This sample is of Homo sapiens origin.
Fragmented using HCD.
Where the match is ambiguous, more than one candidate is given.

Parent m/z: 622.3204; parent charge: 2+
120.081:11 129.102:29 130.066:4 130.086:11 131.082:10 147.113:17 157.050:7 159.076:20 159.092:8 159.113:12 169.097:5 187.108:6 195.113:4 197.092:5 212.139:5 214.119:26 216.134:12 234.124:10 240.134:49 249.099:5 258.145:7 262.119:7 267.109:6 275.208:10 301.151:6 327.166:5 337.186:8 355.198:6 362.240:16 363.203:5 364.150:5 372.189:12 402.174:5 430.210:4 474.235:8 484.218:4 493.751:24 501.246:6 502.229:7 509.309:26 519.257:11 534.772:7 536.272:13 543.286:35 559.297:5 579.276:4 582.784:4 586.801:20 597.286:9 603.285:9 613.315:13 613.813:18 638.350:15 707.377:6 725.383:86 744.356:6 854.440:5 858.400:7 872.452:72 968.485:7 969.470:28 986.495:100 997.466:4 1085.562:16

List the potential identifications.
ASVNFSEFSKK
Estimated probability: 99%

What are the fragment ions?
y1 = 147.113; y2 = 275.208; y3 = 362.240; y4 = 509.309; y5 = 638.350; y6 = 725.383; y7 = 872.452; y8 = 986.495; y8^2+ = 493.751; y9 = 1085.562; y9^2+ = 543.286; y10^2+ = 586.801; b2 = 159.076; b3 = 258.145; b4 = 372.189; b5 = 519.257; y1-H2O = 129.102; y1-NH3 = 130.086; y6-H2O = 707.377; y7-H2O = 854.440; y8-H2O = 968.485; y8-NH3 = 969.470; y9-NH3^2+ = 534.772; b3-H2O = 240.134; b5-H2O = 501.246; b5-NH3 = 502.229; a2 = 131.082; parent-H2O^2+ = 613.315; int. SV-CO = 159.113; int. SV-H2O = 169.097; int. SV = 187.108; int. VN = 214.119; int. SK = 216.134; int. NF-CO = 234.124; int. NF = 262.119; int. SVN = 301.151; int. FSK = 363.203; int. FSE = 364.150; immonium F = 120.081; parent-H2O^2+ isotope = 613.813

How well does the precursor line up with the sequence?
Theoretical m/z = 622.3195, thus error = +1.4 ppm.

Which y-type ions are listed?
y1, y2, y3, y4, y5, y6, y7, y8, y9 and y10.

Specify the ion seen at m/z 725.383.
At m/z 725.383 the ion is y6, which denotes the last 6 residues (SEFSKK), charge 1+.

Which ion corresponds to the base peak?
The identity of the m/z 986.495 peak is y8: the last 8 residues (NFSEFSKK), charge 1+.